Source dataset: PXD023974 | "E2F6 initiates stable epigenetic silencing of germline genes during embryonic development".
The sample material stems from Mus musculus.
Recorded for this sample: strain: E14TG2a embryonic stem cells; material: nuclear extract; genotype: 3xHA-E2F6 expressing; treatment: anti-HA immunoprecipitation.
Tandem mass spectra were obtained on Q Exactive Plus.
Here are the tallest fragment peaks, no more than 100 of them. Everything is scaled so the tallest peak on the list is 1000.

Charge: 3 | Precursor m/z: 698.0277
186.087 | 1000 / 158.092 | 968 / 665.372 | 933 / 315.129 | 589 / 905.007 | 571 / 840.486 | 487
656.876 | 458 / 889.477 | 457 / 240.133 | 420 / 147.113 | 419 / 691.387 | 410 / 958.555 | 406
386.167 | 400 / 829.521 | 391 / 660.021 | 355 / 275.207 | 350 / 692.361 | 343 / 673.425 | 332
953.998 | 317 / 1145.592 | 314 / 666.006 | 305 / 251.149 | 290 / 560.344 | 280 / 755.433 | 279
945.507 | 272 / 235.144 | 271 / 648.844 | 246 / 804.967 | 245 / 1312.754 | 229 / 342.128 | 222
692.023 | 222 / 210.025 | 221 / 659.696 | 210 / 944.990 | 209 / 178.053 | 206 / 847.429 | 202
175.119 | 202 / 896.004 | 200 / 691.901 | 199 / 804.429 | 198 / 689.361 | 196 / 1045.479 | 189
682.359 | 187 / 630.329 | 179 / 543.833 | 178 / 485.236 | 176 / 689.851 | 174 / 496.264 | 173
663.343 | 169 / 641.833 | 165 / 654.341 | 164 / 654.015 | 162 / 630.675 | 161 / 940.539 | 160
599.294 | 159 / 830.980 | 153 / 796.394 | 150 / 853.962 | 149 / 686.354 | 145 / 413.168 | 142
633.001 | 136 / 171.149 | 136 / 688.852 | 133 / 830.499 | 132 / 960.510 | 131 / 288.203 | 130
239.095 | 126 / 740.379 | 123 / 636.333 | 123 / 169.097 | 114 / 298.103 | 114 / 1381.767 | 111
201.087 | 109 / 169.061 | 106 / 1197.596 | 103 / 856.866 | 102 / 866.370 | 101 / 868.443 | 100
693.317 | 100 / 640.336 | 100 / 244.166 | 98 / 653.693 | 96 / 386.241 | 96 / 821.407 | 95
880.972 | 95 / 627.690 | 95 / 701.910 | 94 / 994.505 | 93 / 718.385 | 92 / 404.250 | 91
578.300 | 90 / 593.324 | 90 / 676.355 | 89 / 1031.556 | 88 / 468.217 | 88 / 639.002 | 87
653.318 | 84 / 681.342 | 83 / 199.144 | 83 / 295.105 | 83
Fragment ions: 147.113 = y1, 275.207 = y2, 404.250 = y3, 560.344 = y5, 673.425 = y6, 829.521 = y8, 958.555 = y9, 543.833 = y10++, 1312.754 = y12, 656.876 = y12++, 740.379 = y13++, 804.429 = y14++, 853.962 = y15++, 889.477 = y16++, 593.324 = y16+++, 953.998 = y17++, 636.333 = y17+++, 660.021 = y18+++, 186.087 = b2, 315.129 = b3, 386.167 = b4, 485.236 = b5, 386.241 = y3-H2O, 940.539 = y9-H2O, 1381.767 = y13-H3PO4, 691.387 = y13-H3PO4++, 755.433 = y14-H3PO4++, 804.967 = y15-H3PO4++, 840.486 = y16-H3PO4++, 880.972 = y16-NH3++, 905.007 = y17-H3PO4++, 944.990 = y17-H2O++, 169.061 = b2-NH3, 298.103 = b3-NH3, 468.217 = b5-NH3, 682.359 = b7-H3PO4, 158.092 = a2, 665.372 = precursor-H3PO4+++, 692.023 = precursor-H2O+++, 692.361 = precursor-NH3+++, 201.087 = int. AE, 640.336 = int. PEKEGV, 945.507 = y17-H2O++ isotope
Proposed peptides:
- NAEAVKS(ph)PEKEGVLGVEKK: very strong
Modifications: phosphorylation on S7 | Formula: C87H151N24O33P | Calculated mass: 2091.0613 Da | Error: -0.0 ppm | From protein: AP-3 complex subunit delta-1 (Ap3d1, O54774) | Protein positions: 819-837 | Taxon: Mus musculus